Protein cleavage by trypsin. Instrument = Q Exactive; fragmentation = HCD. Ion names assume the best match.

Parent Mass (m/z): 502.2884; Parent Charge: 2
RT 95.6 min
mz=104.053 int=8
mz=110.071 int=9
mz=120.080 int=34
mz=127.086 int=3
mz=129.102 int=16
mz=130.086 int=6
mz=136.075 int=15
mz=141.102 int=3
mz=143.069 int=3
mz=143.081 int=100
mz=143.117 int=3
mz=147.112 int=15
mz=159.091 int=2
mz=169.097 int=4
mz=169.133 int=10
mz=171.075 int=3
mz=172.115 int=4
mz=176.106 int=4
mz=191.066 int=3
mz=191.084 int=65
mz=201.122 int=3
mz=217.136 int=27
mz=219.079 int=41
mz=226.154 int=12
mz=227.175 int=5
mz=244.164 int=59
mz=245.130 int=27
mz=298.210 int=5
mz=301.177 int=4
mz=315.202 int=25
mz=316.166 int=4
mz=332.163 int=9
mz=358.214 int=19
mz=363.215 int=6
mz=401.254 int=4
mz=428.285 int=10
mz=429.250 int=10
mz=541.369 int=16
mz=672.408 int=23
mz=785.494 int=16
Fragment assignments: 191.084 a2 | 244.164 y2 | 219.079 b2 | 217.136 internal MI-CO | 245.130 internal MI | 315.202 y3 | 672.408 y6 | 358.214 internal IMI | 785.494 y7 | 541.369 y5 | 129.102 y1-H2O | 147.112 y1 | 226.154 y2-H2O | 428.285 y4 | 429.250 internal MILA | 332.163 b3 | 104.053 immonium M | 130.086 y1-NH3 | 298.210 internal ILA | 227.175 internal IL | 169.097 internal AP | 141.102 internal AP-CO
Ranked matches:
- SMIMILAPK - 99%
PTMs: none; Precursor mass error: +1.6 ppm; Explained intensity: 66%; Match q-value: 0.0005; Measured neutral mass: 1002.562 Da